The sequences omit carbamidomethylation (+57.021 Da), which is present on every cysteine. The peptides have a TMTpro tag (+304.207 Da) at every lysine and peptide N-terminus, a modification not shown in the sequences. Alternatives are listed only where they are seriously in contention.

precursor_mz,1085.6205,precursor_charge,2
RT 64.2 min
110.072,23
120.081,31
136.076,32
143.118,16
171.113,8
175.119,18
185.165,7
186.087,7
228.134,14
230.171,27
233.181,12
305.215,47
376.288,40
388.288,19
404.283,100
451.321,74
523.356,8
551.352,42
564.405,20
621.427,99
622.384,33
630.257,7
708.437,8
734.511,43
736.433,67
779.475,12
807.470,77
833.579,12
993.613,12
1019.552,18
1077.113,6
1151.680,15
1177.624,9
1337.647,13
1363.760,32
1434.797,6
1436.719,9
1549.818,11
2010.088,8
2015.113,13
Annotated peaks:
y1 +K: 451.32
y2 +L: 564.41
y3 +G: 621.43
y4 +I: 734.51
y5 +V: 833.58
y6 +C: 993.61
y8 +SA: 1151.68
y10 +PD: 1363.76
y11 +A: 1434.80
b1 +V: 404.28
b2 +F: 551.35
b3 +A: 622.38
b4 +N: 736.43
b5 +A: 807.47
b7 +PD: 1019.55
b9 +SA: 1177.62
b10 +C: 1337.65
b11 +V: 1436.72
a1: 376.29
a2: 523.36
a4: 708.44
a5: 779.48
int IG-CO: 143.12
int IG: 171.11
int AN: 186.09
int PDSACV: 630.26
immonium F: 120.08
whole tag: 305.22
Top candidate: VFANAPDSACVIGLK
Certainty: 99%
Also possible: none close
Molecular formula: C85[13C]14H162N20[15N]4O27S
Calculated mass: 2169.2113 Da
Error: +7.0 ppm
Intensity explained: 82%
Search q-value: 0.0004
Protein: ATP-dependent 6-phosphofructokinase, liver type (PFKL, P17858)
Position in protein: 699-713
Observed mass: 2169.226 Da

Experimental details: The sample comes from Homo sapiens. Sample conditions: material: cells; health: childhood B cell precursor acute lymphoblastic leukemia; extract: soluble protein after heat treatment; fraction: 55. The protease used was trypsin. Spectra were acquired by HCD fragmentation; the instrument was Q Exactive HF.